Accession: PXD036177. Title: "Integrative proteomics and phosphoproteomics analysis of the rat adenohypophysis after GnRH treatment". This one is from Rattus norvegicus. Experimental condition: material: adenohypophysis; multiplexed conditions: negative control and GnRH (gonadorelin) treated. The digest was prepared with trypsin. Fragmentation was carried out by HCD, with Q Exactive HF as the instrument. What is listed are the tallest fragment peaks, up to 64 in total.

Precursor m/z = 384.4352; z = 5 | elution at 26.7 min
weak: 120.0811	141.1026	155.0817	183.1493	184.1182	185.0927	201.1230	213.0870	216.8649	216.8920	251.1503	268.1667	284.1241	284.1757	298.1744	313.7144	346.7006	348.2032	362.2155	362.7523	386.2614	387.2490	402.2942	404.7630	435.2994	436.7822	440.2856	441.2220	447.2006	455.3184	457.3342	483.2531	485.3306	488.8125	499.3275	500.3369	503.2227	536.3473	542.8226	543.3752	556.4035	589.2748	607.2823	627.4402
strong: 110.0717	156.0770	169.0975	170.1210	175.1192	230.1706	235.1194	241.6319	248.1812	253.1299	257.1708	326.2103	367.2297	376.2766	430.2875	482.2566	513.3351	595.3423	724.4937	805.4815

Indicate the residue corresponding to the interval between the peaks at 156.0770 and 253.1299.
Subtraction gives 97.0529, which matches the residue mass of proline (P) (97.0528).

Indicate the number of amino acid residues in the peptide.
Its length is 13 residues.

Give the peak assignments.
  156.0770 y1 +H
  253.1299 y2 +P
  404.7630 y5(2+) +VVK(tmt)
  440.2856 y6(2+) +A
  488.8125 y7(2+) +P
  326.2103 y7(3+)
  367.2297 b1 +(tmt)-H
  184.1182 b1(2+)
  482.2566 b2 +D
  241.6319 b2(2+)
  595.3423 b3 +L
  298.1744 b3(2+)
  346.7006 b4(2+) +P
  805.4815 b5 +L
  235.1194 y2-18
  141.1026 int. PA-28
  169.0975 int. PA
  251.1503 int. LH
  268.1667 int. PAV
  348.2032 int. PLH
  455.3184 int. K(tmt)P
  457.3342 int. VK(tmt)
  556.4035 int. VVK(tmt)
  627.4402 int. AVVK(tmt)
  724.4937 int. PAVVK(tmt)
  110.0717 H immonium
  230.1706 tag ion

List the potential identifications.
(tmt)-HDLPLHPAVVK(tmt)PH
Estimated confidence: high
Close rivals: none close

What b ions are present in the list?
b1, b2, b3, b4 and b5.